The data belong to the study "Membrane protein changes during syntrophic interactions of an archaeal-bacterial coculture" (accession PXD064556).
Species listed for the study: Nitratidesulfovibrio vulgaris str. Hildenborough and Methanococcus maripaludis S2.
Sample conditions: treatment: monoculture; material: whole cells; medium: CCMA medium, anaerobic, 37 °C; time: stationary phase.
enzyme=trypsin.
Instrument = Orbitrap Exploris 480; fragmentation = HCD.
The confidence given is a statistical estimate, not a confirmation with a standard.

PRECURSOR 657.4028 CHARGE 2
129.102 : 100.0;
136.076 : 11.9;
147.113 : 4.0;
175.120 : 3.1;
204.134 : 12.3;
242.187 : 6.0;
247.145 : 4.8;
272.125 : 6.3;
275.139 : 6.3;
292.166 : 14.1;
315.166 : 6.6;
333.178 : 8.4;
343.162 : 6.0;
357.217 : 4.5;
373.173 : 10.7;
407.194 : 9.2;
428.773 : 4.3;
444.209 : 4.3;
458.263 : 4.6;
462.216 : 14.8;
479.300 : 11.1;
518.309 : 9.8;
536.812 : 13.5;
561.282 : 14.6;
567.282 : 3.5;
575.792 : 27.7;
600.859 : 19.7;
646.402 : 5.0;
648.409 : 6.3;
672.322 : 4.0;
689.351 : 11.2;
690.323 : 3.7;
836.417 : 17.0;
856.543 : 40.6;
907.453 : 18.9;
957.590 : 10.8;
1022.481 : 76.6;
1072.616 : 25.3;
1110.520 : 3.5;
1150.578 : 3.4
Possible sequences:
* IKDTPIKPVFR (50%)
* IKDTPLKPVFR (50%)
These differ only by I and L, which have the same mass.
Neutral mass: 1312.791 Da
Peak annotations (best match): 175.120 y1, 518.309 y4, 646.402 y5, 856.543 y7, 428.773 y7²⁺, 957.590 y8, 479.300 y8²⁺, 1072.616 y9, 536.812 y9²⁺, 600.859 y10²⁺, 242.187 b2, 357.217 b3, 458.263 b4
Probably mixed in: YKDAFQVEEGK, charge 2, m/z 657.32; its peaks: 147.113 y1, 204.134 y2, 292.166 b2, 333.178 y3, 407.194 b3, 689.351 y6, 836.417 y7, 907.453 y8, 1022.481 y9, 1110.520 b9, 1150.578 y10